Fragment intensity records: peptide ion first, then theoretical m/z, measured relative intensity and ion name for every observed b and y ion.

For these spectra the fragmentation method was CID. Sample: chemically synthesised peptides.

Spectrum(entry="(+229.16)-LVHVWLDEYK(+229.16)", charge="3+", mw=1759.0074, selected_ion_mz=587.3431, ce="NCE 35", x=np.array([290.194, 339.729, 343.254, 376.276, 432.768, 442.323, 448.750, 489.310, 539.339, 541.790, 546.824, 579.382, 611.345, 659.853, 668.382, 678.450, 692.877, 709.388, 783.409, 864.529, 896.493, 977.613, 1082.572]), int=np.array([19, 23, 5, 47, 62, 13, 2, 100, 53, 24, 92, 32, 78, 1, 38, 58, 29, 5, 84, 3, 41, 1, 10]), ann=["b3(2+)", "b4(2+)", "b1", "y1", "b5(2+)", "b2", "y5(2+)", "b6(2+)", "y2", "y6(2+)", "b7(2+)", "b3", "b8(2+)", "y8(2+)", "y3", "b4", "b9(2+)", "y9(2+)", "y4", "b5", "y5", "b6", "y6"])

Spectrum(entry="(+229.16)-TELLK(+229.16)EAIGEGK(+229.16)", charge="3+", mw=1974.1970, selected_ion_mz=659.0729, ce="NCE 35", x=np.array([331.218, 376.276, 402.245, 433.297, 460.260, 522.347, 562.340, 573.345, 586.868, 619.361, 622.387, 645.395, 678.929, 686.429, 701.937, 707.440, 732.445, 758.479, 771.961, 800.472, 803.482, 823.000, 932.525, 1172.729, 1243.766, 1356.850]), int=np.array([6, 12, 2, 24, 10, 21, 8, 18, 66, 60, 87, 12, 46, 100, 8, 17, 26, 25, 35, 20, 20, 21, 9, 1, 2, 2]), ann=["b1", "y1", "y6(2+)", "y2", "b2", "b5(2+)", "y3", "b3", "b6(2+)", "y4", "b7(2+)", "y8(2+)", "b8(2+)", "b4", "y9(2+)", "b9(2+)", "y5", "y10(2+)", "b10(2+)", "b11(2+)", "y6", "y11(2+)", "y7", "b6", "b7", "b8"])

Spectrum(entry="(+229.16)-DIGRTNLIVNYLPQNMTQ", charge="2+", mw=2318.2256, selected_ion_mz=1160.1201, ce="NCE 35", x=np.array([345.197, 458.281, 515.303, 606.369, 621.266, 663.391, 671.404, 718.319, 744.922, 772.451, 801.464, 831.403, 849.991, 886.494, 914.020, 931.483, 971.041, 994.466, 999.578, 1036.562, 1087.085, 1108.509, 1112.662, 1211.731, 1320.662, 1325.774, 1488.837, 1601.921, 1827.033, 1861.959, 1975.043]), int=np.array([6, 5, 1, 2, 3, 6, 5, 46, 10, 2, 16, 7, 2, 5, 6, 2, 34, 4, 8, 28, 27, 6, 23, 18, 1, 11, 18, 100, 2, 2, 9]), ann=["b1", "b2", "b3", "b9(2+)", "y5", "b10(2+)", "b4", "y6", "b11(2+)", "b5", "b12(2+)", "y7", "b13(2+)", "b6", "b14(2+)", "y16(2+)", "b15(2+)", "y8", "b7", "b16(2+)", "b17(2+)", "y9", "b8", "b9", "y11", "b10", "b11", "b12", "b14", "y16", "y17"])

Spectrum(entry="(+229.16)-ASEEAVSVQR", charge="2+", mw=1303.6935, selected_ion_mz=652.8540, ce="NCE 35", x=np.array([301.207, 303.178, 330.195, 388.239, 394.717, 402.246, 459.238, 489.278, 502.754, 517.282, 588.346, 646.325, 659.383, 717.362, 788.426, 816.430, 903.462, 917.469, 1002.531, 1004.501, 1130.589]), int=np.array([39, 10, 2, 16, 4, 11, 6, 46, 8, 69, 66, 64, 57, 93, 73, 100, 64, 25, 22, 75, 66]), ann=["b1", "y2", "y6(2+)", "b2", "y7(2+)", "y3", "y8(2+)", "y4", "y9(2+)", "b3", "y5", "b4", "y6", "b5", "y7", "b6", "b7", "y8", "b8", "y9", "b9"])

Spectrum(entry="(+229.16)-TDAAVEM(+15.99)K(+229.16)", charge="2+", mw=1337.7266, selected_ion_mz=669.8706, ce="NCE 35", x=np.array([331.218, 376.276, 446.245, 447.252, 517.282, 523.311, 588.319, 652.354, 687.387, 751.422, 816.430, 822.459, 893.496, 963.465, 1008.523]), int=np.array([10, 11, 100, 17, 14, 20, 40, 31, 31, 11, 42, 9, 62, 6, 11]), ann=["b1", "y1", "b2", "y6(2+)", "b3", "y2", "b4", "y3", "b5", "y4", "b6", "y5", "y6", "b7", "y7"])

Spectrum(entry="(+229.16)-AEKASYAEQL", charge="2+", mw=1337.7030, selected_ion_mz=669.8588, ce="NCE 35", x=np.array([260.160, 389.203, 440.242, 460.240, 475.761, 540.282, 558.345, 604.311, 623.304, 629.382, 710.336, 716.414, 781.373, 879.477, 950.514, 1079.557]), int=np.array([7, 3, 1, 5, 2, 15, 9, 100, 7, 10, 3, 6, 2, 16, 15, 26]), ann=["y2", "y3", "b6(2+)", "y4", "b7(2+)", "b8(2+)", "b3", "b9(2+)", "y5", "b4", "y6", "b5", "y7", "b6", "b7", "b8"])

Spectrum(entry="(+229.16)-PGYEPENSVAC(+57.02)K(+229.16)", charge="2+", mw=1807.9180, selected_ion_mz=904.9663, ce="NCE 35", x=np.array([376.276, 384.244, 536.306, 547.308, 607.344, 631.816, 676.350, 706.412, 741.858, 773.403, 793.444, 907.487, 1016.489, 1036.529, 1103.521, 1133.582, 1202.589, 1262.625, 1273.626, 1425.688, 1433.657, 1482.710]), int=np.array([15, 9, 17, 26, 29, 19, 84, 9, 4, 3, 13, 1, 7, 4, 7, 100, 11, 14, 11, 4, 6, 5]), ann=["y1", "b2", "y2", "b3", "y3", "y9(2+)", "b4", "y4", "y11(2+)", "b5", "y5", "y6", "b7", "y7", "b8", "y8", "b9", "y9", "b10", "y10", "b11", "y11"])

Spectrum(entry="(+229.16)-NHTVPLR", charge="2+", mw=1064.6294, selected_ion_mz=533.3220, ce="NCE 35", x=np.array([175.119, 288.203, 341.198, 344.213, 361.719, 385.256, 389.724, 446.266, 481.272, 484.324, 582.320, 585.372, 681.388, 722.431, 778.441, 891.525]), int=np.array([32, 1, 4, 31, 3, 35, 2, 8, 20, 15, 28, 29, 100, 42, 4, 51]), ann=["y1", "y2", "b4(2+)", "b1", "y6(2+)", "y3", "b5(2+)", "b6(2+)", "b2", "y4", "b3", "y5", "b4", "y6", "b5", "b6"])

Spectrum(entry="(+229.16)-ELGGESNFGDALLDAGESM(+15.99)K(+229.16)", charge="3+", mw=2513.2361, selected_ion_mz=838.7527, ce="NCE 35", x=np.array([359.213, 370.197, 376.276, 398.707, 472.297, 491.739, 523.311, 548.281, 586.340, 604.823, 610.343, 640.342, 697.855, 715.382, 726.366, 739.386, 796.407, 799.900, 802.414, 856.922, 867.444, 900.438, 916.457, 964.959, 982.471, 993.470, 1021.981, 1063.526, 1078.523, 1095.555, 1120.547, 1208.639, 1235.574, 1279.677, 1306.611, 1419.695, 1532.779, 1647.806, 1718.844]), int=np.array([7, 1, 53, 2, 11, 6, 35, 6, 6, 6, 64, 4, 4, 19, 12, 27, 100, 16, 28, 7, 27, 11, 21, 15, 43, 6, 9, 16, 9, 20, 9, 5, 9, 1, 17, 14, 11, 4, 4]), ann=["b1", "y4(2+)", "y1", "y5(2+)", "b2", "y7(2+)", "y2", "y8(2+)", "b4", "y9(2+)", "y3", "y10(2+)", "y11(2+)", "b5", "y12(2+)", "y4", "y5", "y13(2+)", "b6", "y14(2+)", "y6", "y15(2+)", "b7", "y16(2+)", "y7", "y17(2+)", "y18(2+)", "b8", "y19(2+)", "y8", "b9", "y9", "b10", "y10", "b11", "b12", "b13", "b14", "b15"])